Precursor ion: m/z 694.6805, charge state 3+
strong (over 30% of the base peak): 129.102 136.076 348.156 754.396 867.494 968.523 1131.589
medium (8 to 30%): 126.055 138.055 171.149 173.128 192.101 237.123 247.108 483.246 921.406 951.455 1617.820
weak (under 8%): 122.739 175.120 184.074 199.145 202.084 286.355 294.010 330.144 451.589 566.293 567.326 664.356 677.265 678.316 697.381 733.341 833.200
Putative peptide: YTTVGESNVYTLGTIGNHR
Confidence in the match: high
Alternatives: none
Formula: C90H140N26O31 | Precursor error: +0.9 ppm | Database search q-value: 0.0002 | Residues the ladder does not order: Y1-V4, G5-V9, T14-I15, G16-H18
Peak identities: 136.076 is immonium Y | 175.120 is y1 | 184.074 is SN-H2O internal | 202.084 is SN internal | 237.123 is a2 | 247.108 is b2-H2O | 348.156 is b3-H2O | 483.246 is y4 | 566.293 is y10²⁺ | 664.356 is y12-NH3²⁺ | 697.381 is y6 | 754.396 is y7 | 867.494 is y8 | 951.455 is b9 | 968.523 is y9 | 1131.589 is y10 | 1617.820 is y15

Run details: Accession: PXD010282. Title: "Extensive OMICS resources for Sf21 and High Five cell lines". Organisms in this study: Spodoptera frugiperda and Trichoplusia ni. The sample: strain: High Five; material: cells; extract: tryptic peptides, high pH reversed-phase prefractionated; method: MaxQuant Andromeda peak list, HCD FTMS. enzyme=trypsin. Note that fragments of known charge are reported as if singly charged.